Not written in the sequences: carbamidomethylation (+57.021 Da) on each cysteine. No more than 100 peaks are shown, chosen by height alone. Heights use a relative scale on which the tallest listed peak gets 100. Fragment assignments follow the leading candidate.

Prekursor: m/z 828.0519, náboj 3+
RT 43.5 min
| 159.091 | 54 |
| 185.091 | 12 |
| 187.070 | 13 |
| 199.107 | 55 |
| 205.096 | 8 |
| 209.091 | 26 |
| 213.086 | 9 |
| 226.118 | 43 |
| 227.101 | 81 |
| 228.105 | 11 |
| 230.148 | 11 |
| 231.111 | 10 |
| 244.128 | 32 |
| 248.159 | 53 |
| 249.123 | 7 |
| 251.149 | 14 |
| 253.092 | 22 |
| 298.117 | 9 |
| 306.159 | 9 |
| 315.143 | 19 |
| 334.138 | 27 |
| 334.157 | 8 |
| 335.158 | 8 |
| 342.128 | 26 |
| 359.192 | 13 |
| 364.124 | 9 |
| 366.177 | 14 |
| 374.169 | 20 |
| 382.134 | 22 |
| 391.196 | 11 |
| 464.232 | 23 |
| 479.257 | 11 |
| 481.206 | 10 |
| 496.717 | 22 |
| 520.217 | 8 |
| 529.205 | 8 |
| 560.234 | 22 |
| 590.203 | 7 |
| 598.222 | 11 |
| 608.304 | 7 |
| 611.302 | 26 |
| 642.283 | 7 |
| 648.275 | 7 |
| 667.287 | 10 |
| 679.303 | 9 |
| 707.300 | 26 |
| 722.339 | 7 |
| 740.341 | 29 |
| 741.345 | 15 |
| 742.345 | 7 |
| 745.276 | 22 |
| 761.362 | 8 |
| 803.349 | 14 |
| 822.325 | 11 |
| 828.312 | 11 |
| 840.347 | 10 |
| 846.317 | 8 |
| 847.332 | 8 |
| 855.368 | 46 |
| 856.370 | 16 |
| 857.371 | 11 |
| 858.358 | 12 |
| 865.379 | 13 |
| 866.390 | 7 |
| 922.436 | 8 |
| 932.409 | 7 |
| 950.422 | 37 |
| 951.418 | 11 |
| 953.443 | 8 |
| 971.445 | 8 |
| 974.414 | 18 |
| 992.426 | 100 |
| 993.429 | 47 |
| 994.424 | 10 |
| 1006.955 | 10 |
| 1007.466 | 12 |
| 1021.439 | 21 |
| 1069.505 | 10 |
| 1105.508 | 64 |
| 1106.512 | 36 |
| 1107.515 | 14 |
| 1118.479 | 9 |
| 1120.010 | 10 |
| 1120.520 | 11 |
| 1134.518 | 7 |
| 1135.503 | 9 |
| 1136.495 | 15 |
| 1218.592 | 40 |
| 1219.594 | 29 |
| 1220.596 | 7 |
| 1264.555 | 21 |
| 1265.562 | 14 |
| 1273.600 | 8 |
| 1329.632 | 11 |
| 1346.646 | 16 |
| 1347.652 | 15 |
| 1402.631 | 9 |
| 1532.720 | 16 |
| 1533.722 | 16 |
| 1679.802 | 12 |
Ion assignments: y2 (248.159), y4 (464.232), y5 (611.302), y6 (740.341), y7 (855.368), y8 (992.426), y8++ (496.717), y9 (1105.508), y10 (1218.592), y11 (1346.646), y12 (1532.720), y13 (1679.802), y16++ (1006.955), y18++ (1120.010), b2 (244.128), b7 (803.349), b8 (950.422), b9 (1136.495), b10 (1264.555), y2-H2O (230.148), y3-H2O (359.192), y6-H2O (722.339), y8-H2O (974.414), y11-NH3 (1329.632), b2-H2O (226.118), b2-NH3 (227.101), b8-H2O (932.409), b9-H2O (1118.479), b9-NH3++ (560.234), int(DP-CO) (185.091), int(GE) (187.070), int(FG) (205.096), int(DP) (213.086), int(IH) (251.149), int(HD) (253.092), int(WQ) (315.143), int(EFG) (334.138), int(DPE) (342.128), int(HDE-H2O) (364.124), int(IHD) (366.177), int(PEF) (374.169), int(HDE) (382.134), int(IIHD) (479.257), int(FGEF) (481.206), int(GEFW) (520.217), int(HDEF) (529.205), int(PEFGEF) (707.300), W immonium (159.091), b2-NH3 13C (228.105), y6 13C (741.345), y6 13C2 (742.345), y7 13C (856.370), y7 13C2 (857.371), b8 13C (951.418), y8 13C (993.429), y8 13C2 (994.424), y9 13C (1106.512), y9 13C2 (1107.515), y18++ 13C (1120.520), y10 13C (1219.594), y10 13C2 (1220.596), b10 13C (1265.562), y11 13C (1347.652), y12 13C (1533.722)
Assignment: KDPEFGEFWQIIHDEFSETK
How sure: confident, 99%
Runners-up: none
Formula: C115H160N26O36 | Intensity explained: 77% | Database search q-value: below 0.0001 | Species: Flavobacterium johnsoniae | Observed mass: 2481.134 Da | Order not shown by the fragments: K1-D2, P3-E4, F5-E7, S17-E18, T19-K20

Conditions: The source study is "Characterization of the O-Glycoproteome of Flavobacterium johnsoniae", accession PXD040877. The sample was taken from Flavobacterium johnsoniae UW101. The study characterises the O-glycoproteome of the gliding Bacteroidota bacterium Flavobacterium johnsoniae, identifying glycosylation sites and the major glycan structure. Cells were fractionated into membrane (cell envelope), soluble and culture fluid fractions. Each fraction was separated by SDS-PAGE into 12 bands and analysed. Proteolytic enzyme: trypsin. Source instrument: Orbitrap Fusion Lumos.